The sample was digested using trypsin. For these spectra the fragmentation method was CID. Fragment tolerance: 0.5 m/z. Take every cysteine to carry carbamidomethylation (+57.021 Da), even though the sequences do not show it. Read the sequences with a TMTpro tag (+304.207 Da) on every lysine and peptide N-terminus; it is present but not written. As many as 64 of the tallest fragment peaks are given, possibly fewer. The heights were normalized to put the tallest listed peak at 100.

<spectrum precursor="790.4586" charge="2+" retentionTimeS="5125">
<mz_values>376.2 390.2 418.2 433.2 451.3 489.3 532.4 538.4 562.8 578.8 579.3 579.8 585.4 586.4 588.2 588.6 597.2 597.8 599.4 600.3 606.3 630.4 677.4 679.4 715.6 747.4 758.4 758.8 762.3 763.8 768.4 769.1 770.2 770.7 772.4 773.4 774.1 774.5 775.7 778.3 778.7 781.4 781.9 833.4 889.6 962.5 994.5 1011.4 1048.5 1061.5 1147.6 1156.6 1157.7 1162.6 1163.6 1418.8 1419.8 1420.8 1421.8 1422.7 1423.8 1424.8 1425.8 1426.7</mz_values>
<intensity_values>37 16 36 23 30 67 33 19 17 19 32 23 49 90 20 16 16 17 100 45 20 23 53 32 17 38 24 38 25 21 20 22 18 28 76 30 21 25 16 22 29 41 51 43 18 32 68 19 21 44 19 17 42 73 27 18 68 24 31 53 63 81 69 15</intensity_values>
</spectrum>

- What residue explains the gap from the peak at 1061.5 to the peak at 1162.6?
  For a gap of 101.1, the match is threonine (T), with residue mass 101.0.

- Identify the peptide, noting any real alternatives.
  {"LTVEAAQFIQR": "99%"}

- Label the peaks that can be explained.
  1162.6 is y10, 1061.5 is y9, 833.4 is y7, 781.4 is precursor-18^2, 747.4 is b4, 418.2 is b1, 962.5 is y8, 1163.6 is y10 13C, 762.3 is y6, 1147.6 is b8-17, 889.6 is b6, 390.2 is a1

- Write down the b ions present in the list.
  b1, b4 and b6.

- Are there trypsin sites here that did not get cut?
  Missed sites: 0.

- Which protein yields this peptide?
  Steryl-sulfatase (STS, P08842), residues 264 to 274.